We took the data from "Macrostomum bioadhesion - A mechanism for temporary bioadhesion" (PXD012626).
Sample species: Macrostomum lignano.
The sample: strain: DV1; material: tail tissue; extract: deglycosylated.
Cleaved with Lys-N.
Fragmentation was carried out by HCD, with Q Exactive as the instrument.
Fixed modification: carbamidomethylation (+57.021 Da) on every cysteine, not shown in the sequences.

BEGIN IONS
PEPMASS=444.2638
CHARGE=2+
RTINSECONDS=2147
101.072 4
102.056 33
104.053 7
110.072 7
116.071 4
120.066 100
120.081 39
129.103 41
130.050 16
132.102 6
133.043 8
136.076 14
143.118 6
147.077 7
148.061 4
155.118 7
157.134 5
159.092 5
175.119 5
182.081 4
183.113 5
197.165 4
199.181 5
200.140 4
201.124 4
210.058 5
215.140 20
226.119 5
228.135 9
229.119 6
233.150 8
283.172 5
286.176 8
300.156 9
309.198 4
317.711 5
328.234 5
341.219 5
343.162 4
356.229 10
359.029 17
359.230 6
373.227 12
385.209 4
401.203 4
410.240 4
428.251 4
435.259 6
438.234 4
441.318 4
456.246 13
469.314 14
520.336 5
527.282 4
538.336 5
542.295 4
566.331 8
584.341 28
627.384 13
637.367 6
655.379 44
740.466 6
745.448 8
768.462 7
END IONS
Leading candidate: KAGVLDALT [0.99]
Precursor mass error: +0.7 ppm
Matched intensity: 54%
Backbone bonds with an ion: 6 of 8
Neutral mass: 886.513 Da
Residues whose order the peaks leave open: K1-A2, G3-V4
Assigned peaks: y1-H2O+ (102.056) | y1+ (120.066) | b2-NH3+ (183.113) | b2+ (200.140) | int LD-CO (201.124) | y2-H2O+ (215.140) | int AGV (228.135) | int LD (229.119) | y2+ (233.150) | y3-H2O+ (286.176) | int LDA (300.156) | a4+ (328.234) | int AGVL (341.219) | b4+ (356.229) | int GVLD (385.209) | y4-H2O+ (401.203) | p-H2O++ (435.259) | a5+ (441.318) | b5+ (469.314) | b6-H2O+ (566.331) | b6+ (584.341) | a7+ (627.384) | b7-H2O+ (637.367) | b7+ (655.379) | a8+ (740.466) | b8+ (768.462)